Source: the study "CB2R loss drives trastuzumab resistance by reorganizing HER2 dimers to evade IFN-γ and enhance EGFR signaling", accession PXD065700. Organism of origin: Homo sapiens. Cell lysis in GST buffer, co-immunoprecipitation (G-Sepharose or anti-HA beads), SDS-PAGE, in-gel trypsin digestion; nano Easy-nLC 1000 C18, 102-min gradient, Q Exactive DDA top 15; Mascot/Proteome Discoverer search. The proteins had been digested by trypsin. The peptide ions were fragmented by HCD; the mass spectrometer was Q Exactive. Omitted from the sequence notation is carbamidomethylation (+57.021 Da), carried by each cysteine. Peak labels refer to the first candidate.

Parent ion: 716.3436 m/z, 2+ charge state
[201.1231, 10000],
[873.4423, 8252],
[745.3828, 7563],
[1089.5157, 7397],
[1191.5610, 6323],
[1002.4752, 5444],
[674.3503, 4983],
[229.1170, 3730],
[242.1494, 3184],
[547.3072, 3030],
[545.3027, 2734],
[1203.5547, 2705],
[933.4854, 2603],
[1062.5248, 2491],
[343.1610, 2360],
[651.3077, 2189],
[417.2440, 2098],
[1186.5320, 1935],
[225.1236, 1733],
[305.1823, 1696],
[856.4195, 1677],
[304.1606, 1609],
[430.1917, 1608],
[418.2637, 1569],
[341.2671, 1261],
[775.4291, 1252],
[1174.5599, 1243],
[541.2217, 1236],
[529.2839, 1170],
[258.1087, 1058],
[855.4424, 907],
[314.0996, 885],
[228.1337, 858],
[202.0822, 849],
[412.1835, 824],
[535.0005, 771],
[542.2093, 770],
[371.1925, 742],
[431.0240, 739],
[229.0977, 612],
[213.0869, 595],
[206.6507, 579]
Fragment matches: 304.16: y2, 417.24: y3, 545.30: y4, 674.35: y5, 745.38: y6, 873.44: y7, 1002.48: y8, 1089.52: y9, 1203.55: y10, 229.12: b2, 343.16: b3, 430.19: b4, 856.42: y7-NH3, 1186.53: y10-NH3, 412.18: b4-H2O, 541.22: b5-H2O, 542.21: b5-NH3, 201.12: a2, 202.08: int(NS), 228.13: int(LN), 242.15: int(QL), 258.11: int(EQ), 371.19: int(EQL)
Top hit: DLNSEQAEQLER
Confidence in the match: 99%
Modifications: none
Theoretical neutral mass: 1430.6638 Da
Precursor mass error: +6.2 ppm
Intensity explained: 70%
Backbone bonds with an ion: 9 of 11
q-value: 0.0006
From protein: Protein FAM98B (FAM98B, Q52LJ0)
Protein's organism: Homo sapiens
Neutral mass: 1430.673 Da
Cleavage: one end was not made by the enzyme